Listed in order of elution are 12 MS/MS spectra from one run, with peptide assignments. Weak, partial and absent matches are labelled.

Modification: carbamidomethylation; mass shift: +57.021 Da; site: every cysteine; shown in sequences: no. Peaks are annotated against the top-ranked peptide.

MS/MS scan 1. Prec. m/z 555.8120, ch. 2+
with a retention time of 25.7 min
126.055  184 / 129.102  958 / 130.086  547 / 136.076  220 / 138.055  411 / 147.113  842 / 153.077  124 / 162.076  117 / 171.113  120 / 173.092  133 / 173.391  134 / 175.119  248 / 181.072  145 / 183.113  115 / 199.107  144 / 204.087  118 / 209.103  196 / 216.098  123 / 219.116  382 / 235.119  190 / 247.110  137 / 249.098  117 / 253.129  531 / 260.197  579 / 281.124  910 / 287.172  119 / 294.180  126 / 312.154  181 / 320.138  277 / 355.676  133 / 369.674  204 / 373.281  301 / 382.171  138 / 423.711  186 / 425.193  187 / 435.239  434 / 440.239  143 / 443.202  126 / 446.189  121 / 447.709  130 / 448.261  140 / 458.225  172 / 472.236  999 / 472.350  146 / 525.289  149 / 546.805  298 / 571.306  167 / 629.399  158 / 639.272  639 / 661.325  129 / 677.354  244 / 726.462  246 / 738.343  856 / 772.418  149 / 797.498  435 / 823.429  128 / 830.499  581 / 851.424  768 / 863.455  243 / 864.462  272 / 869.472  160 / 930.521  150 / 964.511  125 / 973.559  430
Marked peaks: 129.10: y1-H2O, 130.09: y1-NH3, 147.11: y1, 253.13: a2, 260.20: y2, 281.12: b2, 320.14: b5 2+, 369.67: b6 2+, 373.28: y3, 382.17: b3, 458.23: TQEV internal, 472.35: y4, 546.81: precursor-H2O 2+, 639.27: b5, 738.34: b6, 823.43: a7, 830.50: y7, 851.42: b7, 964.51: b8, 973.56: y8
Top hit: HE(+14.02)TQEVLIK
Confidence: 0.90
Precursor error: +1.2 ppm; Explained intensity: 51%

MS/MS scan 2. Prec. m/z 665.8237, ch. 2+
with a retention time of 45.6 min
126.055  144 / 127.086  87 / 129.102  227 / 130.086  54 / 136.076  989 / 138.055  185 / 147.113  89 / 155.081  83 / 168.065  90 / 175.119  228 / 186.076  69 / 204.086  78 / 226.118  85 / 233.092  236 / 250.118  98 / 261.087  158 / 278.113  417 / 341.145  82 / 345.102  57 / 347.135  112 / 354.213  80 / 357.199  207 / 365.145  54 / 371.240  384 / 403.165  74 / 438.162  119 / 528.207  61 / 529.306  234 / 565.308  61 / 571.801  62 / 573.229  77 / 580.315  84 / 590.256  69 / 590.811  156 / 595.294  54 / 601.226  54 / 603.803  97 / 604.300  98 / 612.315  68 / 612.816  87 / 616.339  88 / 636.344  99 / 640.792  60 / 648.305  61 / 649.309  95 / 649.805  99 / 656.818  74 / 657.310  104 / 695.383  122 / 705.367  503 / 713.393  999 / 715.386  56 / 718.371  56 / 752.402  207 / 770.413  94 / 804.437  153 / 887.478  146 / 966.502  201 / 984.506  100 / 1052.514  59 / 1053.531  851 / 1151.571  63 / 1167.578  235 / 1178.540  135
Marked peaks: 127.09: GP-CO internal, 136.08: imm. Y, 155.08: GP internal, 175.12: y1, 250.12: a2, 261.09: b2-NH3, 278.11: b2, 341.15: SD(-18.01)VG internal, 347.14: b3-H2O, 354.21: y3-NH3, 357.20: y7 2+, 365.15: b3, 371.24: y3, 529.31: y5, 601.23: b6-NH3, 616.34: y6, 656.82: precursor-H2O 2+, 657.31: precursor-NH3 2+, 695.38: y7-H2O, 713.39: y7, 752.40: y8-H2O, 770.41: y8, 966.50: y10, 1053.53: y11, 1167.58: y12
Top hit: YNSD(-18.01)VGPSGTPVR
Confidence: 0.85
Precursor error: +1.1 ppm; Explained intensity: 60%

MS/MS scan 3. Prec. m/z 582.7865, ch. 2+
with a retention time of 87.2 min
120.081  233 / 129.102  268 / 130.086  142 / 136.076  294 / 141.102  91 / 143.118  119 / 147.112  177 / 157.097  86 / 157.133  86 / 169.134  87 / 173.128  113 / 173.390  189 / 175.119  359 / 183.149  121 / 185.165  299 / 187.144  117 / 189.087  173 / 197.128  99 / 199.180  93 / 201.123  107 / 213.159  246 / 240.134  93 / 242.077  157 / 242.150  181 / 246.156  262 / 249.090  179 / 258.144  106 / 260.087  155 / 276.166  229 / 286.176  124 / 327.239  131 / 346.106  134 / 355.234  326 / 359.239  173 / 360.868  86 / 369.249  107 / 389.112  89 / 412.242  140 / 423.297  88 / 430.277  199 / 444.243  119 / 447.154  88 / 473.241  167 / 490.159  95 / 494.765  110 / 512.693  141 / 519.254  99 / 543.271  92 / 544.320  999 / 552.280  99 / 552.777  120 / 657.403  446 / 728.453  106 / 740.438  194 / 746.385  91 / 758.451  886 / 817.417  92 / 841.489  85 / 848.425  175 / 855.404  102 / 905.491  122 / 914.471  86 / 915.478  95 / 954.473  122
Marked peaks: 175.12: y1, 242.08: b2-H2O, 246.16: y2, 260.09: b2, 359.24: y3, 389.11: b3-H2O, 430.28: y4, 444.24: y8-H2O 2+, 490.16: b4-H2O, 494.77: y9-H2O 2+, 544.32: y5, 657.40: y6, 740.44: y7-H2O, 758.45: y7, 841.49: y8-CH4SO, 905.49: y8
Top hit: (+43.01)-DTM(+15.99)TINALAR
Confidence: 0.85
Precursor error: -1.7 ppm; Explained intensity: 40%

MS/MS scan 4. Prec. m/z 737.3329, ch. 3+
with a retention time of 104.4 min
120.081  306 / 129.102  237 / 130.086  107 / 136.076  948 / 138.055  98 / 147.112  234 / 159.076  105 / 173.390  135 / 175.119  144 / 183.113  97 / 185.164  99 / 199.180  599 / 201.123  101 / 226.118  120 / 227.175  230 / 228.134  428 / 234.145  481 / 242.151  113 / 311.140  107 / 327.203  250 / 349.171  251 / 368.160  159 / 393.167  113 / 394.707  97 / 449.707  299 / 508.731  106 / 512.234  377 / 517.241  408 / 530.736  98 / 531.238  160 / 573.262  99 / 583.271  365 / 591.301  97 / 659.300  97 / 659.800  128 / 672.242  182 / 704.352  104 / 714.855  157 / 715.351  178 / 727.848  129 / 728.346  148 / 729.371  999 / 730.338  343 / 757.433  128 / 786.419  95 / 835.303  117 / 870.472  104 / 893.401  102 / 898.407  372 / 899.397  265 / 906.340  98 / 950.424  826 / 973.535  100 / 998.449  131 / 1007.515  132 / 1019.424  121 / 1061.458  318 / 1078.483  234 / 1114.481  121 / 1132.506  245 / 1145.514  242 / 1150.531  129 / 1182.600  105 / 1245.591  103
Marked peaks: nothing assigned
Top hit: no confident match

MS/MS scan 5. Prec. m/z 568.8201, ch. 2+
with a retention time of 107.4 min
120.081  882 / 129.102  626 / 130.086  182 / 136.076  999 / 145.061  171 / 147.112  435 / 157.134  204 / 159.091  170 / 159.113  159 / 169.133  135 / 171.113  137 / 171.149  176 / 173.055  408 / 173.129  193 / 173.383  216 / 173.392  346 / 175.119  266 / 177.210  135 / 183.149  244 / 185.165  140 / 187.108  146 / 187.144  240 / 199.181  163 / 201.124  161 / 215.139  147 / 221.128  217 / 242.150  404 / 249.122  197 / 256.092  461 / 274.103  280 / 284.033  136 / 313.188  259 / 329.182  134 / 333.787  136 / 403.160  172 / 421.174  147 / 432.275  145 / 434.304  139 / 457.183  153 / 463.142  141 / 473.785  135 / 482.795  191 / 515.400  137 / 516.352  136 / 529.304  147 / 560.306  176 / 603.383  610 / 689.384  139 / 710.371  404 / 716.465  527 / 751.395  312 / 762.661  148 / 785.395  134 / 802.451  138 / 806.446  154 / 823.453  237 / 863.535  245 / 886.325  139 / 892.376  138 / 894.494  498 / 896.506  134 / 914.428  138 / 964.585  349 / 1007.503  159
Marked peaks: 120.08: imm. F, 129.10: y1-H2O, 130.09: y1-NH3, 145.06: a1, 147.11: y1, 173.06: b1, 256.09: b2-H2O, 274.10: b2, 329.18: LSQ internal, 403.16: b3-H2O, 421.17: b3, 432.28: y7 2+, 473.79: y8-H2O 2+, 482.80: y8 2+, 516.35: y4, 560.31: precursor-NH3 2+, 603.38: y5, 716.47: y6, 863.54: y7, 964.59: y8
Top hit: (+43.01)-ETFLSQLKK
Confidence: 0.90
Precursor error: +1.7 ppm; Explained intensity: 41%

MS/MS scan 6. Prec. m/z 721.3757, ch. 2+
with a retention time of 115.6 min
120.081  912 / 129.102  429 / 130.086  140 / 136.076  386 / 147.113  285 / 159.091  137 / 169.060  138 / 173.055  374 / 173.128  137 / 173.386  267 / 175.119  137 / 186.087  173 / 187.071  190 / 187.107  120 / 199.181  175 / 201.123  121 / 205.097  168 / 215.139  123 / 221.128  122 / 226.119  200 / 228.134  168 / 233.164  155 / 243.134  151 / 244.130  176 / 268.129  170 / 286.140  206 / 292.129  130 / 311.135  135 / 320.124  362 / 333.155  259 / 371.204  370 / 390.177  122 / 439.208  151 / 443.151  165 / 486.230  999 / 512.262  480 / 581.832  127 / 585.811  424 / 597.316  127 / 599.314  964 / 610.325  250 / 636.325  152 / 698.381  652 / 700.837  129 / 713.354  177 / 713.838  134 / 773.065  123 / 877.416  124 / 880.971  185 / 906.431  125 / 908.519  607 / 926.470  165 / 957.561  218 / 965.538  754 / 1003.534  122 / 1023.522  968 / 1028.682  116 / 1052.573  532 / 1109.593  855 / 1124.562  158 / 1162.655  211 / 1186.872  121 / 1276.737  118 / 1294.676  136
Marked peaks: 120.08: imm. F, 175.12: y1, 186.09: GQ internal, 205.10: b2, 333.16: b3, 371.20: y3, 390.18: b4, 486.23: y4, 599.31: y5, 610.33: y12-H2O 2+, 698.38: y6, 908.52: y8, 965.54: y9, 1052.57: y10, 1109.59: y11, 1294.68: y13
Top hit: FGQGSGPIVLDD(-18.01)VR
Confidence: 0.85
Precursor error: +0.5 ppm; Explained intensity: 45%

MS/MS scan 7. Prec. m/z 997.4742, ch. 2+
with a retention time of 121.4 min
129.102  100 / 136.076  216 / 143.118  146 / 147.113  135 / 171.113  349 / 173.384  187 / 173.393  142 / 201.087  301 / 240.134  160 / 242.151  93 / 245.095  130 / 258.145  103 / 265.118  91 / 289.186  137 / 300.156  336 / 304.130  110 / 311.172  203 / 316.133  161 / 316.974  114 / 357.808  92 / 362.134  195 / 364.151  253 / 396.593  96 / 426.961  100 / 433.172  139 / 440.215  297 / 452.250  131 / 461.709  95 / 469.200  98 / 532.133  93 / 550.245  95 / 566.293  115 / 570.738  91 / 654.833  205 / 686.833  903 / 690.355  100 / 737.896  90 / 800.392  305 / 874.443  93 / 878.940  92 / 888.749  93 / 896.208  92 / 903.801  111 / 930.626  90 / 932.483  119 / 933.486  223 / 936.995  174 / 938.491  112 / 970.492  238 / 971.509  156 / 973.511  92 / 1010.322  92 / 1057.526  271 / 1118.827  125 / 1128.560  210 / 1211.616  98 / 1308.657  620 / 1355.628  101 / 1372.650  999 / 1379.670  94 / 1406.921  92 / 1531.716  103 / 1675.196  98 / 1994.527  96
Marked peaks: 129.10: y1-H2O, 136.08: imm. Y, 143.12: a2, 147.11: y1, 171.11: b2, 201.09: AE internal, 240.13: SGL-H2O internal, 245.10: PM(+15.99) internal, 258.15: SGL internal, 289.19: y3, 300.16: b3, 316.13: APM(+15.99) internal, 364.15: AEY internal, 452.25: y4, 550.25: b5, 566.29: y5, 654.83: y13-CH4SO 2+, 686.83: y13 2+, 800.39: y7, 970.49: y9, 1057.53: y10, 1128.56: y11, 1308.66: y13-CH4SO, 1355.63: y13-NH3, 1372.65: y13
Top hit: VAEYSAPM(+15.99)ASGLSFNYAAK as its M+1 isotope
Confidence: 0.90
Other contenders: VAEYSAP(+15.99)MASGLSFNYAAK as its M+1 isotope, 0.10
Positional isomers that this scan does not fully resolve.
Explained intensity: 59%

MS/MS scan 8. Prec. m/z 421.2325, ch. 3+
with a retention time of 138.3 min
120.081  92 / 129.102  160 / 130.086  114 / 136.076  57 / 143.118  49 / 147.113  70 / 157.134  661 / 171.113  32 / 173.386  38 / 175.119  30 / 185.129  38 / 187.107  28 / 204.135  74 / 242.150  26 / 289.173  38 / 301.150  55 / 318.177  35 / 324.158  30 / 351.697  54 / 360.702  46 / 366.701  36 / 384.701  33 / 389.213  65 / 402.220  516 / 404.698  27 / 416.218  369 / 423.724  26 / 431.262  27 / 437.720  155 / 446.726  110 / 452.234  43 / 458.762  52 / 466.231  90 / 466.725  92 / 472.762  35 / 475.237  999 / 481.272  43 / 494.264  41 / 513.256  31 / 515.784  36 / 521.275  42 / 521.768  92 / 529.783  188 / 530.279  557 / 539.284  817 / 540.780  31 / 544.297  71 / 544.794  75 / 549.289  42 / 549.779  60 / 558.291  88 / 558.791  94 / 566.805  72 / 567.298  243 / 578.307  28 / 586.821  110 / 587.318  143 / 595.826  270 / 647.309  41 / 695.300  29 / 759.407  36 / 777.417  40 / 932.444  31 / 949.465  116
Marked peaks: 129.10: y1-H2O, 130.09: y1-NH3, 147.11: y1, 157.13: a2, 185.13: b2, 187.11: y2-NH3, 204.14: y2, 242.15: b3, 301.15: y3-NH3, 318.18: y3, 404.70: y7 2+, 431.26: y4, 530.28: y10-H2O 2+, 539.28: y10 2+, 586.82: y11-H2O 2+, 587.32: y11-NH3 2+, 595.83: y11 2+, 695.30: y6
Top hit: AIGLVIPELNGK + a calcium ion in place of two protons (+37.947 Da) (site open)
Confidence: 0.90

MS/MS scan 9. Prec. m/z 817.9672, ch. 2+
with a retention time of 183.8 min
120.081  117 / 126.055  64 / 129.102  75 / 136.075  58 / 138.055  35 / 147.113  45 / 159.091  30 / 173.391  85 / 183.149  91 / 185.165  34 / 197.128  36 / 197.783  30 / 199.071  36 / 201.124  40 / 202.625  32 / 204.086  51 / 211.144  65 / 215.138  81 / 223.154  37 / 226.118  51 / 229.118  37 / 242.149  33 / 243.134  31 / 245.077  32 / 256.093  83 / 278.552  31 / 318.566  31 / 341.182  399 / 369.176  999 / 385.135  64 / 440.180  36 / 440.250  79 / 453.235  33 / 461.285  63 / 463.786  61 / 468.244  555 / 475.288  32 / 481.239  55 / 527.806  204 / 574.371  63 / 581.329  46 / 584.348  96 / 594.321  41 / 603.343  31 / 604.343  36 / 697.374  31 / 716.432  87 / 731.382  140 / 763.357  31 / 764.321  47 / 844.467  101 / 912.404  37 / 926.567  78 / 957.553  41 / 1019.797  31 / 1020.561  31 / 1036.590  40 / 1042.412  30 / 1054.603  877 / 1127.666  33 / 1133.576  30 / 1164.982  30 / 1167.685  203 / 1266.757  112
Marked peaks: 129.10: y1-H2O, 136.08: imm. Y, 147.11: y1, 183.15: LP-CO internal, 199.07: b2, 211.14: LP internal, 256.09: b3, 341.18: a4, 369.18: b4, 440.25: a5, 461.29: PILH internal, 468.24: b5, 481.24: y4, 527.81: y9 2+, 574.37: PILHL internal, 581.33: b6, 584.35: y10 2+, 594.32: y5, 731.38: y6, 844.47: y7, 957.55: y8, 1054.60: y9, 1167.69: y10, 1266.76: y11
Top hit: TD(-18.01)GIVLPILHLNGYK
Confidence: 0.75
Other contenders: T(-18.01)DGIVLPILHLNGYK, 0.10
Positional isomers that this scan does not fully resolve.

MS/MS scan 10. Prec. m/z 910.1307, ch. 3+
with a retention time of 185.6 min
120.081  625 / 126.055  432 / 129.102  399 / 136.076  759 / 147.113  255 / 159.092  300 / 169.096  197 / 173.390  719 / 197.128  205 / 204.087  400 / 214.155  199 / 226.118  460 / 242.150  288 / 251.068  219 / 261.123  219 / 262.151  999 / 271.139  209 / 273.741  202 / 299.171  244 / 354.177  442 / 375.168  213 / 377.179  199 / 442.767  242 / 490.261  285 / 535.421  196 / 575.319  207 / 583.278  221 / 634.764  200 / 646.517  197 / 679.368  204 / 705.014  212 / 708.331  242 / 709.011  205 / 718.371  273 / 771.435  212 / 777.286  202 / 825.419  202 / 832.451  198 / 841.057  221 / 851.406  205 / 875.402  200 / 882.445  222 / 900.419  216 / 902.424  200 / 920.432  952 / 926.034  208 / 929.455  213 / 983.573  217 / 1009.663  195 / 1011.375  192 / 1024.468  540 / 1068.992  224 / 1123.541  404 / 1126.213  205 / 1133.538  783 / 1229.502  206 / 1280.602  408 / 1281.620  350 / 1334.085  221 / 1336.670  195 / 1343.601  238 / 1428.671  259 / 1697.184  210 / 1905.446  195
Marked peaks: 136.08: imm. Y, 214.16: a2, 242.15: b2, 299.17: b3, 354.18: y6 2+, 575.32: b5, 771.44: b7, 1024.47: y7, 1123.54: y8
Top hit: QIGLYPVLVIDSSGYVN(+203.08)PNYTGR
Confidence: 0.30
Other contenders: QIGLYPVLVIDSSGYVNPN(+203.08)YTGR, 0.05
Positional isomers that this scan does not fully resolve.

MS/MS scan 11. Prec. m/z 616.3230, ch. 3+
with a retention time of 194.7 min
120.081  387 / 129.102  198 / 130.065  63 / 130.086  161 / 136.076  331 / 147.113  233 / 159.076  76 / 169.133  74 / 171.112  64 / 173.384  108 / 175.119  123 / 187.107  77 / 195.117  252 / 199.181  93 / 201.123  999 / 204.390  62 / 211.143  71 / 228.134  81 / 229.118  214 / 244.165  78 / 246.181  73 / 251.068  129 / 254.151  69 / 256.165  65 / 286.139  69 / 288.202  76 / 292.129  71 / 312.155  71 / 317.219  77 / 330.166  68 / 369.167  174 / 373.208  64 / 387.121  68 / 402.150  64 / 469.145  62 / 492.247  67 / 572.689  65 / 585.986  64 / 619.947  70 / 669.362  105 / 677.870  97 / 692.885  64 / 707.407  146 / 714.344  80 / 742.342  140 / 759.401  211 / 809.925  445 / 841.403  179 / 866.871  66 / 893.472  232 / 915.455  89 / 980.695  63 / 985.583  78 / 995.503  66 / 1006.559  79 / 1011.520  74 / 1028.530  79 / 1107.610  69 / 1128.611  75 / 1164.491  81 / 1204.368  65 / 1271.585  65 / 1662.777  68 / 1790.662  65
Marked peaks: 129.10: y1-H2O, 130.09: y1-NH3, 136.08: imm. Y, 147.11: y1, 171.11: LG internal, 201.12: a2, 228.13: QV internal, 229.12: b2, 246.18: y2, 292.13: YQ internal, 312.16: b3-H2O, 317.22: y3, 330.17: b3, 492.25: TYQV internal, 669.36: y12-NH3 2+, 677.87: y12 2+, 707.41: y6, 759.40: y13 2+, 809.93: y14 2+, 841.40: y7-NH3, 915.46: y8, 1011.52: y9-NH3, 1028.53: y9
Top hit: DLTYQVVLGEYNLAVK, carrying a sodium ion in place of a proton (+21.982 Da) at an undetermined site
Confidence: 0.90

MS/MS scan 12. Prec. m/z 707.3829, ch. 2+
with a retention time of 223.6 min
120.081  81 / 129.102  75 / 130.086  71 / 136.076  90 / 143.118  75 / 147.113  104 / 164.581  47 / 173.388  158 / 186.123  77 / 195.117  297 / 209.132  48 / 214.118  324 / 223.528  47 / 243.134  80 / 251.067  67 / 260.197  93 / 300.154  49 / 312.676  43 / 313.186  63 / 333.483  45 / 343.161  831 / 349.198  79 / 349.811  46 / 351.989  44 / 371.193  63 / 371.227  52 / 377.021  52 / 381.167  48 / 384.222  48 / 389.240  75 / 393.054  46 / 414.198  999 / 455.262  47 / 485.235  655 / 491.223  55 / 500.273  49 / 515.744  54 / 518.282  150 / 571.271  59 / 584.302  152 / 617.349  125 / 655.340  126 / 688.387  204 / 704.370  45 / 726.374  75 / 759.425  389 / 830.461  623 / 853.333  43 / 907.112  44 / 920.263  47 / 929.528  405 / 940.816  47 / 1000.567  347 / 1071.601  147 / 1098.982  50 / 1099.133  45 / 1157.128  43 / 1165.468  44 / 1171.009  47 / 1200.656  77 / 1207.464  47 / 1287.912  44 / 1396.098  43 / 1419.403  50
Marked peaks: 129.10: y1-H2O, 130.09: y1-NH3, 147.11: y1, 186.12: a2, 214.12: b2, 243.13: IE internal, 260.20: y2, 300.15: AVE internal, 313.19: AAVA internal, 343.16: b3, 371.19: EAAV internal, 371.23: y3-H2O, 389.24: y3, 414.20: b4, 485.24: b5, 500.27: y4-H2O, 518.28: y4, 584.30: b6, 617.35: y5, 655.34: b7, 688.39: y6, 726.37: b8, 759.43: y7, 830.46: y8, 929.53: y9, 1000.57: y10, 1071.60: y11, 1200.66: y12
Top hit: (+43.01)-GIEAAVAAAVEELK
Confidence: 0.90
Precursor error: +0.1 ppm; Explained intensity: 75%

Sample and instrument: Label-free metaproteomics of stool microbes from healthy volunteers and ulcerative colitis patients, run in parallel with 16S rRNA sequencing, to find proteins differing between the groups. A subset of samples was also enriched with a biotinylated fluorophosphonate probe to profile active serine hydrolases. Experimental condition: organism: human gut microbiota; material: fecal microbes (stool). The enzyme used for digestion was trypsin. The fragmentation method was HCD, and the measurements were made on Orbitrap Fusion.